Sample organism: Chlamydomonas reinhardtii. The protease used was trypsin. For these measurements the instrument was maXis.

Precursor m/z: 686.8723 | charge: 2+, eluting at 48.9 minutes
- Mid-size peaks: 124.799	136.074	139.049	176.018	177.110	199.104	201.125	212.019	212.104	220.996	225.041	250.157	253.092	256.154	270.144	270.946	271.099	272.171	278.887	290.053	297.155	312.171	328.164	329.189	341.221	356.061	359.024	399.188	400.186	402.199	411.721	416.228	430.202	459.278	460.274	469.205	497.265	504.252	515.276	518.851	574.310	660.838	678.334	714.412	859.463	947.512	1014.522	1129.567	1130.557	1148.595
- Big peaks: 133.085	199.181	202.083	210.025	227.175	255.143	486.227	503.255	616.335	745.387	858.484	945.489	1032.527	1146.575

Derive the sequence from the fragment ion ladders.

At charge 2+, a precursor m/z of 686.8723 gives a neutral mass of 1371.730 Da.

y series, read from the C-terminus, starting from water plus a proton (19.018):
y2 272.171: +253.153 = possibly P + R (order not shown)
y3 329.189: +57.018 = G
y4 416.228: +87.039 = S
y5 503.255: +87.027 = S
y6 616.335: +113.080 = L/I
y7 745.387: +129.052 = E
y8 858.484: +113.097 = L/I
y(n) 1146.575: +288.091 = possibly C(+57.02) + Q (order not shown)
Spacing between the final y ion and MH+: 226.16 = a mass that would fit L/I + L/I

From the N-terminus, the b series, with one proton (1.007) as its origin:
b2 227.175: +226.168 = a mass that would fit L/I + L/I
b3 341.221: +114.046 = N
b5 515.276: +174.055 = a mass that would fit S + S

Combined: <226.168>N<174.055>LELSSG<253.153>. These steps give only the mass of each gap. Read L as L or I.

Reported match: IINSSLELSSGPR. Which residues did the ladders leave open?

II accounts for the 226.168 gap (calc. 226.168).
SS accounts for the 174.055 gap (calc. 174.064).
PR accounts for the 253.153 gap (calc. 253.154).
Its calculated mass is 1371.736 Da, and the precursor gives 1371.730.

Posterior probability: 99%
Ions assigned:
- a(2), 199.181
- int(NS), 202.083
- b(2), 227.175
- y(2)-NH3, 255.143
- y(2), 272.171
- y(3)-NH3, 312.171
- y(3), 329.189
- b(3), 341.221
- int(INSS), 402.199
- y(4), 416.228
- y(5)-NH3, 486.227
- b(5)-H2O, 497.265
- y(5), 503.255
- b(5), 515.276
- y(6), 616.335
- y(7), 745.387
- y(8), 858.484
- y(9), 945.489
- y(10)-H2O, 1014.522
- y(10), 1032.527
- y(11)-NH3, 1129.567
- y(11), 1146.575